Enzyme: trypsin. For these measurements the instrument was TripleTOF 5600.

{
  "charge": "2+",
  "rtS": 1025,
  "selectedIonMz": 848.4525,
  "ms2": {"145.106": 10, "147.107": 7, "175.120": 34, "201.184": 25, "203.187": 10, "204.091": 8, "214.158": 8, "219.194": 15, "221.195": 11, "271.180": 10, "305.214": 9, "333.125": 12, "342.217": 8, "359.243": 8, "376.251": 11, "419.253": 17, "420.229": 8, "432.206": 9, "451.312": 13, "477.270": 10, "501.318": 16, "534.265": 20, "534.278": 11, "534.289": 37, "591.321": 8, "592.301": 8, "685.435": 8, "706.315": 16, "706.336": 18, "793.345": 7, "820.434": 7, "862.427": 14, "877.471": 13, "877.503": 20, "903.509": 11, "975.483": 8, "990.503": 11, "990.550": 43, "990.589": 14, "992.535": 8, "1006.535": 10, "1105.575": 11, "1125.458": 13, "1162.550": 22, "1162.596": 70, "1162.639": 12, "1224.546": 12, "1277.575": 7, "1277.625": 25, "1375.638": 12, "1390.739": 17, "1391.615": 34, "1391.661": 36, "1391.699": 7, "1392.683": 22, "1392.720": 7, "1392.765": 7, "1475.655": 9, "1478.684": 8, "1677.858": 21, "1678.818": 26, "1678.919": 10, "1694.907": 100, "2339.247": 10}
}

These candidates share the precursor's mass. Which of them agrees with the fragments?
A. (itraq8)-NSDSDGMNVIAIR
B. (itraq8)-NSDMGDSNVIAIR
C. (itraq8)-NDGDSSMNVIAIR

Choose C, (itraq8)-NDGDSSMNVIAIR. The number of matched b and y ions is 7 for A, 7 for B and 13 for C.

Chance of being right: 99%
Fragment ions:
y_1	175.120
y_2-NH3	271.180
cleaved tag	305.214
int(SMN)	333.125
y_3-NH3	342.217
y_3	359.243
b_1	419.253
b_2	534.278
y_6	685.435
b_4	706.336
y_8	903.509
y_9	990.550
y_10	1105.575
b_8	1125.458
y_11	1162.596
b_9	1224.546
y_12	1277.625
b_11-NH3	1391.661